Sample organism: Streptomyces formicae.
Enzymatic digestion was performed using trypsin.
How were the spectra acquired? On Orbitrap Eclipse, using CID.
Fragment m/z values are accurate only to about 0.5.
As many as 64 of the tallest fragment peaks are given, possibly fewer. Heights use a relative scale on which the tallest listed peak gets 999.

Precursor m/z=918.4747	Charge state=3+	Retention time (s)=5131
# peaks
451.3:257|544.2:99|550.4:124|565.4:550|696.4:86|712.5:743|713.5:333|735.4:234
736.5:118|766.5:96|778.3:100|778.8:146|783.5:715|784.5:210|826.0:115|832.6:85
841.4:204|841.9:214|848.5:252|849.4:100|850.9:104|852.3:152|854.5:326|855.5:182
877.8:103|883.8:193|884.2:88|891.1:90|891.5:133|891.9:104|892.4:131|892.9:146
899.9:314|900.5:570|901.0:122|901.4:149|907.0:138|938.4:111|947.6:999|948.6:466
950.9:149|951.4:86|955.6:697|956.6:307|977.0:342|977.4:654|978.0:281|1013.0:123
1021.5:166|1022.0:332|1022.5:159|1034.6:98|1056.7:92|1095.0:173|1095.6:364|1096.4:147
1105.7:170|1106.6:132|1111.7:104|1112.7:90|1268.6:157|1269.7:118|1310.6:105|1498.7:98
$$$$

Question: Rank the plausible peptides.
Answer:
#1 (tmtpro)-DESVLVSAYDDGSGVTAAFNK(tmtpro)	confident

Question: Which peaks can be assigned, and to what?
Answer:
451.3: y1
565.4: y2
712.5: y3
713.5: y3+i
735.4: b4
736.5: b4+i
778.3: b12²⁺
783.5: y4
784.5: y4+i
841.4: b14-H2O²⁺
848.5: b5
849.4: b5+i
854.5: y5
855.5: y5+i
891.1: b15-H2O²⁺
899.9: b15²⁺
947.6: b6
948.6: b6+i
950.9: b16²⁺
955.6: y6
956.6: y6+i
977.0: b17-H2O²⁺
1021.5: b18²⁺
1034.6: b7
1095.0: b19²⁺
1105.7: b8
1106.6: b8+i
1111.7: y8
1112.7: y8+i
1268.6: b9
1269.7: b9+i
1498.7: b11

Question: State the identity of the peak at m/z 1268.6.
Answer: At m/z 1268.6: b9, corresponding to the first 9 residues (DESVLVSAY), charge 1+.

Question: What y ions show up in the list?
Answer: y1, y2, y3, y4, y5, y6 and y8.

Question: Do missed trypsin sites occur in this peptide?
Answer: Missed cleavages: none.

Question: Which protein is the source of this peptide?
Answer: Histidine N-alpha-methyltransferase (egtD, A0A291QLZ0), residues 196 to 216.